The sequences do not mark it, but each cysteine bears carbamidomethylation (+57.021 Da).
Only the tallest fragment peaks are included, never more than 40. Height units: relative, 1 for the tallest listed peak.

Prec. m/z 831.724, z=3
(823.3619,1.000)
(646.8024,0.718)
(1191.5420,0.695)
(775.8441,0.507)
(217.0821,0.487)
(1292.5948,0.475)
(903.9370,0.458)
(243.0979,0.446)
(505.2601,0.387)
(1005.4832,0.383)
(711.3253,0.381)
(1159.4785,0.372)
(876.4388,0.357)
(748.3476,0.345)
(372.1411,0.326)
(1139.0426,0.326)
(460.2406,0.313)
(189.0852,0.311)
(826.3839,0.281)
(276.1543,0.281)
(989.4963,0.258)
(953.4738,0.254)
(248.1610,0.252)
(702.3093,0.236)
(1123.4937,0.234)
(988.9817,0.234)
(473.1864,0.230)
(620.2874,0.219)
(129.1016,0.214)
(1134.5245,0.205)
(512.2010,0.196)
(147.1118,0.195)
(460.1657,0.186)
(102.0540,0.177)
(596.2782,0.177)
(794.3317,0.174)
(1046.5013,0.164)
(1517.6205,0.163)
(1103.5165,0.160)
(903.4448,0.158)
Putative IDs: {"SEANDAVNSSTKEEKGEEKPDTK": "90%"}
Explained intensity: 30%
Bond coverage: 10 of 22
Residues whose order the peaks leave open: S1-E2, N8-K15, G16-K19, P20-D21
Assigned peaks:
| m/z | ion |
|---|---|
| 102.0540 | immonium E |
| 129.1016 | y1-H2O+ |
| 147.1118 | y1+ |
| 189.0852 | a2+ |
| 217.0821 | b2+ |
| 248.1610 | y2+ |
| 460.2406 | y4+ |
| 903.4448 | y8+ |
| 903.9370 | y16++ |
| 953.4738 | y17++ |
| 988.9817 | y18++ |
| 1046.5013 | y19++ |
| 1103.5165 | y20++ |
| 1123.4937 | b21++ |
| 1139.0426 | y21++ |

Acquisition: Fragmentation type: HCD. Material: synthetic peptides.